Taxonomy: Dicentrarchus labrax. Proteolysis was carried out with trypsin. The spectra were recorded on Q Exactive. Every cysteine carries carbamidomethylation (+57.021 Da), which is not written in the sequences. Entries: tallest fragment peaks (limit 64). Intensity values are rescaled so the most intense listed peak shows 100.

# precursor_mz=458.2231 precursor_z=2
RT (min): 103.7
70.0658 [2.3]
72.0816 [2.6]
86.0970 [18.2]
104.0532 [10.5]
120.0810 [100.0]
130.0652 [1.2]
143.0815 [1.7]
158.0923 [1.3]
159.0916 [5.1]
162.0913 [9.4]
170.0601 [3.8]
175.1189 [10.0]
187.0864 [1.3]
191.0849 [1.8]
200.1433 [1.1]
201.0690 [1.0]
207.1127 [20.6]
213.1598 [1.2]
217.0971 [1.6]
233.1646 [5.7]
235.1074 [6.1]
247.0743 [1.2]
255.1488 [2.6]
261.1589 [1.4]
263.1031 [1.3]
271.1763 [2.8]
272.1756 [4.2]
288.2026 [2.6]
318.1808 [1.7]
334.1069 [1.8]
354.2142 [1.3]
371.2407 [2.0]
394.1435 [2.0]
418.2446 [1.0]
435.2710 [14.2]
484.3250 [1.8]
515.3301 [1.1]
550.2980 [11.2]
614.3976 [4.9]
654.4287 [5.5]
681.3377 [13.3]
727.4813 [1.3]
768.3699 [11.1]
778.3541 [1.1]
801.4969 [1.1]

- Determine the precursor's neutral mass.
  Neutral mass: 914.432 Da; formula: (m/z − 1.00728) × 2.

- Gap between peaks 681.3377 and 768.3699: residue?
  Gap: 87.0322 | Match: serine (S) | Residue mass: 87.0320

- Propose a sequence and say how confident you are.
  #1 FSMDFLR: firm, 99%

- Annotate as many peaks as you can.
  immonium L/I 86.0970, immonium M 104.0532, immonium F 120.0810, y1-NH3 158.0923, y1 175.1189, a2 207.1127, b2-H2O 217.0971, int. FL-CO 233.1646, b2 235.1074, int. MD 247.0743, int. FL 261.1589, int. DF 263.1031, y2-NH3 271.1763, y2 288.2026, int. SMD 334.1069, int. MDF 394.1435, y3-NH3 418.2446, y3 435.2710, y4 550.2980, y5 681.3377, y6 768.3699

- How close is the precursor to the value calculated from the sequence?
  Against the calculated m/z of 458.2233, the error is -0.4 ppm.

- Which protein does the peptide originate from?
  Palmitoyl-protein thioesterase ABHD10, mitochondrial (A0A8P4KE15), residues 226 to 232 (shared; other genes: 1).

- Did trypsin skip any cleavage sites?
  No missed sites.